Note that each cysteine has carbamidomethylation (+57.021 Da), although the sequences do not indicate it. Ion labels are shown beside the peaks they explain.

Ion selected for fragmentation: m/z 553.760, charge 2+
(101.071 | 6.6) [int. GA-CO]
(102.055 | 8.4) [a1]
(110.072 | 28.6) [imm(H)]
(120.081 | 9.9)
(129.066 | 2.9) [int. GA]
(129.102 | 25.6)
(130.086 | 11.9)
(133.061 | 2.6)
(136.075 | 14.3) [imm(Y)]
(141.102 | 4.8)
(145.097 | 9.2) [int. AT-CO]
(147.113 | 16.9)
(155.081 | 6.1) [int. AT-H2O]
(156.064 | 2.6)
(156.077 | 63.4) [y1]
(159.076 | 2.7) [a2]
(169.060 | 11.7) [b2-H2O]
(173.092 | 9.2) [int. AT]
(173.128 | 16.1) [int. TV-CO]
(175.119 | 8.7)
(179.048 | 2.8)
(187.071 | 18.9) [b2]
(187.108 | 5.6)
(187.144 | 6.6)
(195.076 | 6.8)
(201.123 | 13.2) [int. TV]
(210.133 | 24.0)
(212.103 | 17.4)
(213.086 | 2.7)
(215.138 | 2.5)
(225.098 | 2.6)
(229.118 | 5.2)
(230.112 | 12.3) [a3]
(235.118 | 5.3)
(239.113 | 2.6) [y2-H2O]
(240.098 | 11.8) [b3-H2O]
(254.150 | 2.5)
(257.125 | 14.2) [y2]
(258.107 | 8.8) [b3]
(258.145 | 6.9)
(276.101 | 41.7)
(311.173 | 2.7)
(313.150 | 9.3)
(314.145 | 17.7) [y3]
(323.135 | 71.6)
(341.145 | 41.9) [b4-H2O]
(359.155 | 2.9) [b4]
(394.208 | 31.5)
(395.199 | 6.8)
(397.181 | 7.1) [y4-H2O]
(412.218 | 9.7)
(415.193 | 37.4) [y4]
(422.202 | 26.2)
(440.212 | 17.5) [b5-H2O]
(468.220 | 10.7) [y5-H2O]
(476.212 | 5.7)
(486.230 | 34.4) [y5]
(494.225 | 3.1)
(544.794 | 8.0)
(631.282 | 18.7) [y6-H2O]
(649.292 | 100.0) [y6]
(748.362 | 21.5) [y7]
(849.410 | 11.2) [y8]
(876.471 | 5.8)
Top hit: EGATVYATGTH, confident
PTMs: none | Formula: C47H71N13O18 | Matched intensity: 59% | Neutral mass: 1105.505 Da | Order not shown by the fragments: E1-G2

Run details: The material is from Homo sapiens. The sample: extract: multidrug inhibitor bead kinase enrichment; method: 2 m monolithic silica-C18 column, Q Exactive. Tandem mass spectra were obtained by HCD.